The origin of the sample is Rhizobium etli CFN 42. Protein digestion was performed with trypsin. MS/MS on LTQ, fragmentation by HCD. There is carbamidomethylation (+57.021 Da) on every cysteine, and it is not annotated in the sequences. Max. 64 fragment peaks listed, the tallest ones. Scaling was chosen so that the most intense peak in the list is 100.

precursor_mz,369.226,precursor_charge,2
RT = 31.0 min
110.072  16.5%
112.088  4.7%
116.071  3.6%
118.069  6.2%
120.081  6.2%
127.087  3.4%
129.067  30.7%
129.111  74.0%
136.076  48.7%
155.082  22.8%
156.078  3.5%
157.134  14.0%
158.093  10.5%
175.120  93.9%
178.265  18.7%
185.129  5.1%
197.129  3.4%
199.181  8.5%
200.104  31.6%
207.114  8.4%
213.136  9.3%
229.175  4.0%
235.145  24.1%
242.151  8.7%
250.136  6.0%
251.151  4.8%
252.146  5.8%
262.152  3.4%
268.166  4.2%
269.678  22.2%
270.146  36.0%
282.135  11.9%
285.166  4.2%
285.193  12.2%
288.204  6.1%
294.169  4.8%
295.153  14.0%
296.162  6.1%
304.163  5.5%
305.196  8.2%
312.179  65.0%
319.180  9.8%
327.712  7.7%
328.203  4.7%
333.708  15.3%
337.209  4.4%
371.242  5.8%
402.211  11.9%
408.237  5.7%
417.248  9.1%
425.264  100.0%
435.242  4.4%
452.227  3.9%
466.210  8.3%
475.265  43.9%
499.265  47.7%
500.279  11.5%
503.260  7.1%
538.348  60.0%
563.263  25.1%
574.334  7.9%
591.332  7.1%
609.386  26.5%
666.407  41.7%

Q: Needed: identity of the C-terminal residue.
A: Residue: arginine (R).

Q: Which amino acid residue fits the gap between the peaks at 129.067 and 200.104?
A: The gap comes to 71.037. The residue that fits is alanine (A), residue mass 71.037.

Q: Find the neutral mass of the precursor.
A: Take the m/z, subtract 1.00728, multiply what remains by 2, and you get 736.437 Da.

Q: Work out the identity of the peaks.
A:
y1: 175.120
y2: 312.179
y3: 425.264
y4: 538.348
y4 2+: 269.678
y5: 609.386
y5 2+: 305.196
y6: 666.407
y6 2+: 333.708
b2: 129.067
b3: 200.104
y1-NH3: 158.093
y2-H2O: 294.169
y2-NH3: 295.153
y3-NH3: 408.237
int(AL-CO): 157.134
int(AL): 185.129
int(GAL): 242.151
int(IH): 251.151
immonium H: 110.072
immonium R-NH3: 112.088

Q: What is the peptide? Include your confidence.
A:
1) AGALIHR 99%

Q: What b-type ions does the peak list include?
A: b2 and b3.

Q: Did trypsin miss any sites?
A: None present.